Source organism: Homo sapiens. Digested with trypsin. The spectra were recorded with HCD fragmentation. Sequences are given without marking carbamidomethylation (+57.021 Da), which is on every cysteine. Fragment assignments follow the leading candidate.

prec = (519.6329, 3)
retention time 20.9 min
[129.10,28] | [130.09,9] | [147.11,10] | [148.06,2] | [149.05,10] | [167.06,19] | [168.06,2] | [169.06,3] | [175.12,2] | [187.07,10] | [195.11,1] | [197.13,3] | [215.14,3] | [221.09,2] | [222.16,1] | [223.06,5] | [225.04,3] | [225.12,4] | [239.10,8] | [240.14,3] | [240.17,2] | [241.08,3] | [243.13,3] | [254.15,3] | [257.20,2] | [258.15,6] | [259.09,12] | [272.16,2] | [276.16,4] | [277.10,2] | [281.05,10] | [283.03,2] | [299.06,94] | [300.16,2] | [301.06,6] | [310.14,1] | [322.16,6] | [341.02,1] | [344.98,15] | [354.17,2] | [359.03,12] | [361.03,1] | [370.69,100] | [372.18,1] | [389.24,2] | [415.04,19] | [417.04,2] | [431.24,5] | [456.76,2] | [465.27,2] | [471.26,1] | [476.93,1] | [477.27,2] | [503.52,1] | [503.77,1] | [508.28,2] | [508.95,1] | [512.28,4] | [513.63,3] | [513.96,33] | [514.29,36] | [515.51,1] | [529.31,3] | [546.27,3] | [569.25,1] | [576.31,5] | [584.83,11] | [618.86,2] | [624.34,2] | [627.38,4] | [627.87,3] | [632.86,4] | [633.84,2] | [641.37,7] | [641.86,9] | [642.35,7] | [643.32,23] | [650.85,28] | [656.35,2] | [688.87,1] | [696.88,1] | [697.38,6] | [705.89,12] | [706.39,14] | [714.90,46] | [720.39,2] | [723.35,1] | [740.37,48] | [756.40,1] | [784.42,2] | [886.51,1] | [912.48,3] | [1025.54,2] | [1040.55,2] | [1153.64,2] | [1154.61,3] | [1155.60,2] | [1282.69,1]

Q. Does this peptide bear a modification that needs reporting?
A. No modifications to list.

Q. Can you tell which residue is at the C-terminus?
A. The residue is lysine (K).

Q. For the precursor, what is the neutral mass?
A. Result 1555.877 Da; calc: (m/z − 1.00728) × 3.

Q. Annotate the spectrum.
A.
m/z 147.11: y1
m/z 276.16: y2
m/z 389.24: y3
m/z 886.51: y7
m/z 650.85: y10++
m/z 714.90: y11++
m/z 476.93: y11+++
m/z 257.20: b2
m/z 129.10: b2++
m/z 258.15: b4++
m/z 584.83: b9++
m/z 641.37: b10++
m/z 705.89: b11++
m/z 130.09: y1-NH3
m/z 756.40: y6-NH3
m/z 1153.64: y9-H2O
m/z 1154.61: y9-NH3
m/z 240.17: b2-NH3
m/z 512.28: b8-NH3++
m/z 576.31: b9-NH3++
m/z 632.86: b10-NH3++
m/z 696.88: b11-H2O++
m/z 697.38: b11-NH3++
m/z 513.63: precursor-H2O+++
m/z 513.96: precursor-NH3+++
m/z 477.27: y11+++ isotope
m/z 514.29: precursor-NH3+++ isotope
m/z 706.39: b11++ isotope

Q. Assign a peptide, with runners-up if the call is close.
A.
* KKEERLQQQLEK, probability 99%